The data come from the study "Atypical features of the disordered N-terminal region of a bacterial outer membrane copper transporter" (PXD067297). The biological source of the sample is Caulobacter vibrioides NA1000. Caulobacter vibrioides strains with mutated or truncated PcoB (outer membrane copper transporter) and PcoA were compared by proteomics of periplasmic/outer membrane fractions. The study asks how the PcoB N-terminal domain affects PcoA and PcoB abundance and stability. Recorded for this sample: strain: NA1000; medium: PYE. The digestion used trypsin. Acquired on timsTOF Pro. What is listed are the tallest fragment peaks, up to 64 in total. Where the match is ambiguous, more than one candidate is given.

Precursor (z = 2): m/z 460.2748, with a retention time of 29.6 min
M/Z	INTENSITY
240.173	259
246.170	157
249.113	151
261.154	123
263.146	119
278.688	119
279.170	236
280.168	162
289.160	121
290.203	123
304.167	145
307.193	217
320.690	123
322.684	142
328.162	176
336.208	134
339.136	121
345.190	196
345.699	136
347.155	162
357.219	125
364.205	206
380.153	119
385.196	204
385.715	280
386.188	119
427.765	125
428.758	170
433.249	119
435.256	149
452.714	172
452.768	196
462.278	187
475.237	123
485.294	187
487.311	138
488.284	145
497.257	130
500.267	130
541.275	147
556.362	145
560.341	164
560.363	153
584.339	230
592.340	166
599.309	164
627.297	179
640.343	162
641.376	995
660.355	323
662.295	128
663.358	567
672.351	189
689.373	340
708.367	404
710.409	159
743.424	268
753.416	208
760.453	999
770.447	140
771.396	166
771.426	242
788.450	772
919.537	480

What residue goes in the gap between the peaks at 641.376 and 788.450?
Observed difference: 147.074. Matching residue: phenylalanine (F). Residue mass: 147.068.

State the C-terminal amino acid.
Leucine or isoleucine, written L/I.

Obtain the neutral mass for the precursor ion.
The m/z less the proton mass (1.00728), all multiplied by 2, is 918.535 Da.

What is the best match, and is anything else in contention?
  KKPMVGFI	probable

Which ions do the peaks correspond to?
240.173 b2-NH3, 279.170 y2, 304.167 int. VGF, 385.715 b7-H2O^2, 435.256 y4, 485.294 b4, 641.376 b6, 663.358 y6, 760.453 a7, 770.447 b7-H2O, 771.426 b7-NH3, 788.450 b7

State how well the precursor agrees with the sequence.
Expected m/z 460.2753; deviation -1.1 ppm.

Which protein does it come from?
Succinate--CoA ligase [ADP-forming] subunit alpha (sucD, A0A0H3C3C4), residues 231 to 238.

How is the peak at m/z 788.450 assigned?
The peak at m/z 788.450 is the ion b7, which here means the first 7 residues (KKPMVGF), charge 1+.